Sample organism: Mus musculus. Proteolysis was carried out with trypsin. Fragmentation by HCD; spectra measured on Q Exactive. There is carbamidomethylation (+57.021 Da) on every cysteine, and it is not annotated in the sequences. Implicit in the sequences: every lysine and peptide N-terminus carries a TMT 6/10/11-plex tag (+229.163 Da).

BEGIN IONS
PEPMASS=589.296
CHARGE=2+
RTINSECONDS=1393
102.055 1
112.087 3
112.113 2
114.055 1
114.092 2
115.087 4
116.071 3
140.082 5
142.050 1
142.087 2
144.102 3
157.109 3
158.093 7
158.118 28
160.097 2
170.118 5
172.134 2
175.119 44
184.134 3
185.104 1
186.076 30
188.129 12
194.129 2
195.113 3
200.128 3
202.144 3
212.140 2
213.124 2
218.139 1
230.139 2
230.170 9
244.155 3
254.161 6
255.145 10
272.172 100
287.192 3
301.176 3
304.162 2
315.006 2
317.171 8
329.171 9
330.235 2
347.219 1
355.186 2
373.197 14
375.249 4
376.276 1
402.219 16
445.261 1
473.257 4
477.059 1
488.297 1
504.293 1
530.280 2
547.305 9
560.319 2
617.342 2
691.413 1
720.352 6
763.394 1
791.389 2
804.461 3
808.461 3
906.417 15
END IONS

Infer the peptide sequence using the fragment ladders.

The precursor is at m/z 589.296, its charge is 2+, and its neutral mass is 1176.577 Da.

b ladder, starting at 1.007 for a proton, read from the N-terminus:
b1 287.192: +286.185 = G with the terminal +229.16
b2 402.219: +115.027 = D
b3 473.257: +71.038 = A
b4 530.280: +57.023 = G
b5 720.352: +190.072 = W(+3.99)
b6 791.389: +71.037 = A
b7 906.417: +115.028 = D
From the final b ion to the whole peptide (MH+ minus water): 253.16 = possibly P + R (order not shown)

Together the steps give GDAGW[Trp->Kynurenin]AD<gap 253.16>, with each open stretch written as its mass.

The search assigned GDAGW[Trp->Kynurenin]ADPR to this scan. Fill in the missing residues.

253.16 = PR (calculated 253.154)
The whole peptide comes to 1176.573 Da, against 1176.577 measured.

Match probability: 90%
Marked peaks:
y1 175.119
y2 272.172
b1 287.192
b2 402.219
b3 473.257
b4 530.280
b5 720.352
b6 791.389
b7 906.417
y1-H2O 157.109
y1-NH3 158.093
y2-H2O 254.161
y2-NH3 255.145
a3 445.261
a6 763.394
Imm-R-NH3 112.087
tag ion 230.170